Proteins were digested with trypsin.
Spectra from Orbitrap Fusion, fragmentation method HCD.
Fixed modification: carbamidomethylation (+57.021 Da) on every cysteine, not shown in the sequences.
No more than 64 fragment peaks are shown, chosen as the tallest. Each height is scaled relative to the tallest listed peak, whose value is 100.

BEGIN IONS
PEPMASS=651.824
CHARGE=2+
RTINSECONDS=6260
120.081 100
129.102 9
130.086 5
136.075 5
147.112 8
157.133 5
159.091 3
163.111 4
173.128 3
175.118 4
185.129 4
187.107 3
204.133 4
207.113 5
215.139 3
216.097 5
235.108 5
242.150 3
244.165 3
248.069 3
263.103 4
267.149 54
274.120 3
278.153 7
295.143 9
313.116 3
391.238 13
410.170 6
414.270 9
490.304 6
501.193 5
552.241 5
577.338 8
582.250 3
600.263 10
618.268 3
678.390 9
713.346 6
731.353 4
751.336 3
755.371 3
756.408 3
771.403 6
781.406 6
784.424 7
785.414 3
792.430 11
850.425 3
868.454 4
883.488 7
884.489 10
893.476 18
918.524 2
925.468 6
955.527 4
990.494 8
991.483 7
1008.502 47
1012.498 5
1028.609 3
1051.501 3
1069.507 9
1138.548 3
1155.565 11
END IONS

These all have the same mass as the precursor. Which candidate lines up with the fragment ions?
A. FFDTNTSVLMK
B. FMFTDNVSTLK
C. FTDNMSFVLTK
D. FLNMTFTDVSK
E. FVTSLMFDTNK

A

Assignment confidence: confident, 99%
Annotation: 120.08 [imm(F)], 129.10 [y1-H2O+], 130.09 [y1-NH3+], 147.11 [y1+], 187.11 [internal SV], 216.10 [internal TN], 235.11 [internal FD-CO], 263.10 [internal FD], 267.15 [a2+], 278.15 [y2+], 295.14 [b2+], 391.24 [y3+], 410.17 [b3+], 490.30 [y4+], 577.34 [y5+], 678.39 [y6+], 792.43 [y7+], 893.48 [y8+], 990.49 [y9-H2O+], 991.48 [y9-NH3+], 1008.50 [y9+], 1138.55 [y10-NH3+], 1155.57 [y10+]